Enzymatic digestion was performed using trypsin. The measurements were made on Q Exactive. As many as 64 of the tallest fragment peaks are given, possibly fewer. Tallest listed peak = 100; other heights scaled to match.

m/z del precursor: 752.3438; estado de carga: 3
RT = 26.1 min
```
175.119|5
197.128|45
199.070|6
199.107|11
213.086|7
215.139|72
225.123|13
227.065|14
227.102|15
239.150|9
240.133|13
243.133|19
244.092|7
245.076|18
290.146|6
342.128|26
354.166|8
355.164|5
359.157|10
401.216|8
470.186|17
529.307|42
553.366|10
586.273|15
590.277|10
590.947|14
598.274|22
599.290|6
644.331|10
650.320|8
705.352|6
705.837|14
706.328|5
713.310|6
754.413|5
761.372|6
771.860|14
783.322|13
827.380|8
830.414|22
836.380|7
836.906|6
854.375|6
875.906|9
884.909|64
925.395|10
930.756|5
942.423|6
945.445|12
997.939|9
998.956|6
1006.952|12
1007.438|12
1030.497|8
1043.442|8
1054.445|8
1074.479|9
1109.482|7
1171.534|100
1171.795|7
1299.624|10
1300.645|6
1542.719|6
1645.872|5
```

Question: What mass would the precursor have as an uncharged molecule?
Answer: The calculation (m/z − 1.00728) × 3 returns 2254.010 Da.

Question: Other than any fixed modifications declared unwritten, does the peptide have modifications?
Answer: Modifications to report: none.

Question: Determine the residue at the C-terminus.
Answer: It is lysine (K).

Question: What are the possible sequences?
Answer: EIEDPEDQKPEDWDERPK
Confidence in the match: 99%
Other contenders: nothing close

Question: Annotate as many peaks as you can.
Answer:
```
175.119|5 [none]
197.128|45 [none]
199.070|6 [none]
199.107|11 [PE-CO internal]
213.086|7 [DP internal]
215.139|72 [a2]
225.123|13 [b2-H2O]
227.065|14 [ED-H2O internal]
227.102|15 [PE internal]
239.150|9 [none]
240.133|13 [none]
243.133|19 [b2]
244.092|7 [DQ internal]
245.076|18 [ED internal]
290.146|6 [none]
342.128|26 [EDP internal]
354.166|8 [b3-H2O]
355.164|5 [none]
359.157|10 [none]
401.216|8 [none]
470.186|17 [PEDQ internal]
529.307|42 [y4]
553.366|10 [none]
586.273|15 [y9++]
590.277|10 [none]
590.947|14 [none]
598.274|22 [none]
599.290|6 [none]
644.331|10 [y5]
650.320|8 [y10++]
705.352|6 [y11-H2O++]
705.837|14 [y11-NH3++]
706.328|5 [none]
713.310|6 [none]
754.413|5 [none]
761.372|6 [none]
771.860|14 [y12++]
783.322|13 [none]
827.380|8 [y13-H2O++]
830.414|22 [y6]
836.380|7 [y13++]
836.906|6 [none]
854.375|6 [none]
875.906|9 [y14-H2O++]
884.909|64 [y14++]
925.395|10 [none]
930.756|5 [none]
942.423|6 [y15++]
945.445|12 [y7]
997.939|9 [y16-H2O++]
998.956|6 [none]
1006.952|12 [y16++]
1007.438|12 [none]
1030.497|8 [none]
1043.442|8 [none]
1054.445|8 [none]
1074.479|9 [y8]
1109.482|7 [none]
1171.534|100 [y9]
1171.795|7 [none]
1299.624|10 [y10]
1300.645|6 [none]
1542.719|6 [y12]
1645.872|5 [none]
```

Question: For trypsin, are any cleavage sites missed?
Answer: It has none.

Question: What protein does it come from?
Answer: Calnexin (CANX, P24643), residues 276 to 293.

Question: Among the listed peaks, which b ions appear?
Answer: b2.

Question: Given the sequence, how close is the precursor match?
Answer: Calc. m/z 752.3415, error +3.1 ppm.